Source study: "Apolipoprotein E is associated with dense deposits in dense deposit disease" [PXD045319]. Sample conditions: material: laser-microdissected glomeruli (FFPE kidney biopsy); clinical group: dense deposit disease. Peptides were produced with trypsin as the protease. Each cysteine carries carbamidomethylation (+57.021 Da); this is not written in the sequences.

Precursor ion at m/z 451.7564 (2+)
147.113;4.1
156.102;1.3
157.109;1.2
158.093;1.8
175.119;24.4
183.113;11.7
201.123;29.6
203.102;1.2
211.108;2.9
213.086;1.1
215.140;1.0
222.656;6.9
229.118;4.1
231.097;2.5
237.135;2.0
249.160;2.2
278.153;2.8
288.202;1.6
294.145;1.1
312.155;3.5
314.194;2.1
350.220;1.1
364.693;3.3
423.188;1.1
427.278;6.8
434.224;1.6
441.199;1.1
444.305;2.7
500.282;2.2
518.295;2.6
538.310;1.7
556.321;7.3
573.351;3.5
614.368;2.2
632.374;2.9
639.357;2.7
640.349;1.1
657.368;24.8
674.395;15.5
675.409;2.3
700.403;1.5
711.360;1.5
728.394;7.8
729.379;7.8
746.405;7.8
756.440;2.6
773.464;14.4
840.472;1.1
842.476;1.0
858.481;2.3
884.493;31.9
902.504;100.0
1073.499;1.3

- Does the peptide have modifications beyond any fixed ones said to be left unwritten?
  No.

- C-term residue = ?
  The residue is arginine (R).

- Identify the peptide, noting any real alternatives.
  EVTELRR (very high, 99%)

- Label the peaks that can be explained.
  175.119,y1
444.305,y3
573.351,y4
674.395,y5
773.464,y6
229.118,b2
728.394,b6
157.109,y1-H2O
158.093,y1-NH3
314.194,y2-NH3
427.278,y3-NH3
556.321,y4-NH3
657.368,y5-NH3
756.440,y6-NH3
211.108,b2-H2O
312.155,b3-H2O
441.199,b4-H2O
201.123,a2
700.403,a6
902.504,precursor
203.102,int(TE-CO)
213.086,int(TE-H2O)
231.097,int(TE)
500.282,int(TELR)

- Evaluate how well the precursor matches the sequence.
  The calculated value is m/z 451.7563, and the resulting error is +0.1 ppm.

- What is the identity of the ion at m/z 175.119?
  It is y1 at m/z 175.119: the last residue (R), charge 1+.

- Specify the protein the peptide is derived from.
  Sorting and assembly machinery component 50 homolog (SAMM50, Q9Y512), residues 121 to 127 (not unique: other genes encoding it, 2).